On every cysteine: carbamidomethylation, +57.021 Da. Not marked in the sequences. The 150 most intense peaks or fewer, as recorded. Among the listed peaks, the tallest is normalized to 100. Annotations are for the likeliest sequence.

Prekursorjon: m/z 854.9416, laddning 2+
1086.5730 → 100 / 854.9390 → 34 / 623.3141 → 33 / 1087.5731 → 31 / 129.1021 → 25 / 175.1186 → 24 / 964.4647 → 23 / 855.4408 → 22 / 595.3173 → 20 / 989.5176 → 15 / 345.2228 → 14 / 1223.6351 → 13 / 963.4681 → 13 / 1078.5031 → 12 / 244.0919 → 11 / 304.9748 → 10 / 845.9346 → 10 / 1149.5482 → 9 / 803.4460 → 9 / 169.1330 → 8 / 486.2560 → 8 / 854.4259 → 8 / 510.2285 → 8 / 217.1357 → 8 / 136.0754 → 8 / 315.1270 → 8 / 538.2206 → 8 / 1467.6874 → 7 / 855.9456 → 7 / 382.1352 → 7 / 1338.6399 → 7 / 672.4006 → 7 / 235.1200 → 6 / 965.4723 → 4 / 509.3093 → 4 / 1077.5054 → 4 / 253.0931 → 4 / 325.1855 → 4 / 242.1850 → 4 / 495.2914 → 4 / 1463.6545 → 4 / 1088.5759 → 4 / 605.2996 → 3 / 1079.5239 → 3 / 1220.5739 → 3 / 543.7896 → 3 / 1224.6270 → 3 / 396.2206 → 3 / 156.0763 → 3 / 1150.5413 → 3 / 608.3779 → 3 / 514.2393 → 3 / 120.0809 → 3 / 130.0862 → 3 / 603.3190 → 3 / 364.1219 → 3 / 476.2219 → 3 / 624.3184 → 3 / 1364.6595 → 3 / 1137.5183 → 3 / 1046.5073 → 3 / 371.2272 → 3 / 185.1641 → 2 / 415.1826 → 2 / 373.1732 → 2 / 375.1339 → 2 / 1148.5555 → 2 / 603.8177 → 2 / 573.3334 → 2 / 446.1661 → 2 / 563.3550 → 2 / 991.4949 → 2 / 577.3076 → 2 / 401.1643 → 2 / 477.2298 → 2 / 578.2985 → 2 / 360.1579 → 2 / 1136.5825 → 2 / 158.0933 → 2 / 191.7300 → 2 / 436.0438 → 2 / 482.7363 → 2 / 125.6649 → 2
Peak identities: y(9) 1086.5730 | parent²⁺ 854.9390 | b(5) 623.3141 | y(9) iso1 1087.5731 | y(1) 175.1186 | parent²⁺ iso1 855.4408 | a(5) 595.3173 | y(8) 989.5176 | y(3) 345.2228 | y(10) 1223.6351 | parent-H2O²⁺ 845.9346 | y(7) 803.4460 | b(4) 486.2560 | internal KEDH 510.2285 | y(12) 1467.6874 | parent²⁺ iso2 855.9456 | internal EDH 382.1352 | y(6) 672.4006 | internal HP 235.1200 | internal DH 253.0931 | b(2) 242.1850 | y(9) iso2 1088.5759 | b(5)-H2O 605.2996 | y(9)²⁺ 543.7896 | y(10)-H2O²⁺ 603.3190 | internal EDH-H2O 364.1219 | b(5) iso1 624.3184 | b(11) 1364.6595 | b(3) 371.2272 | internal KED 373.1732 | y(10)-H2O²⁺ iso1 603.8177 | y(5) 573.3334 | y(1)-NH3 158.0933
Peptide call: LKEDHPWMVVEGIR - near certain
Elemental formula: C77H121N21O21S | Precursor error: -4.7 ppm | Matched intensity: 62% | Bond coverage: 10 of 13 | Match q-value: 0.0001 | Protein match: Fibronectin type III and SPRY domain-containing protein 1 (Fsd1, Q7TPM6) | Species: Mus musculus | Measured neutral mass: 1707.869 Da
Probable co-eluting peptide: IMDQAANPQYVWDR, 2+, precursor 853.90. Ions: b(3) 360.1579 | y(3) 476.2219 | y(7) 963.4681 | y(8) 1077.5054

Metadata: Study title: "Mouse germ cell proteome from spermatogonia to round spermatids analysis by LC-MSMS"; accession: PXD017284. Source organism: Mus musculus. Sample details: material: male germ cells; fraction: fraction 3. Protease: trypsin. Instrument: Q Exactive HF, HCD.